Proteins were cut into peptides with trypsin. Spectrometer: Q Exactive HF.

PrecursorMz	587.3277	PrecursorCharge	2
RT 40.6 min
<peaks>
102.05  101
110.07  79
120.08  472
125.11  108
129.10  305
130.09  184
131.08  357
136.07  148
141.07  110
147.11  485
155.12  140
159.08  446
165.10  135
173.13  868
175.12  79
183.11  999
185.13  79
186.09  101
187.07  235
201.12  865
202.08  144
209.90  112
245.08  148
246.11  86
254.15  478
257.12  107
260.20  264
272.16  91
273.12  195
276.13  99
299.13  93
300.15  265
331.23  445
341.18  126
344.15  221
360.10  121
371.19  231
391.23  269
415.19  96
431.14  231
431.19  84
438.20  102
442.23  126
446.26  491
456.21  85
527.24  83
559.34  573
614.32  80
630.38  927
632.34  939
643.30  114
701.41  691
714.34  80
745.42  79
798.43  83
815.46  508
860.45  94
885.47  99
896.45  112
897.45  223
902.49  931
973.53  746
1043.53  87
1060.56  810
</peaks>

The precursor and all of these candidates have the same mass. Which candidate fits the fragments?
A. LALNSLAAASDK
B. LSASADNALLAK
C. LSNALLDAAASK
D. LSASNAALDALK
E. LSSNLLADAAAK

Final answer: D, LSASNAALDALK. Matched b and y ion counts: 3 for A, 8 for B, 5 for C, 13 for D and 5 for E.

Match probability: 99%
Peak assignments:
ion	m/z
y1-18	129.10
y1-17	130.09
internal-SA-28	131.08
internal-SA-18	141.07
y1	147.11
internal-SA	159.08
a2	173.13
b2-18	183.11
internal-AL	185.13
internal-NA	186.09
internal-DA	187.07
b2	201.12
internal-SN	202.08
internal-SAS	246.11
b3-18	254.15
internal-NAA	257.12
y2	260.20
b3	272.16
internal-ASN	273.12
internal-ALD	300.15
y3	331.23
b4-18	341.18
internal-ASNA	344.15
internal-AALD	371.19
y4	446.26
b5-17	456.21
b6-17	527.24
y5	559.34
y6	630.38
y7	701.41
y8-17	798.43
y8	815.46
y9-17	885.47
y9	902.49
y10	973.53
y11-17	1043.53
y11	1060.56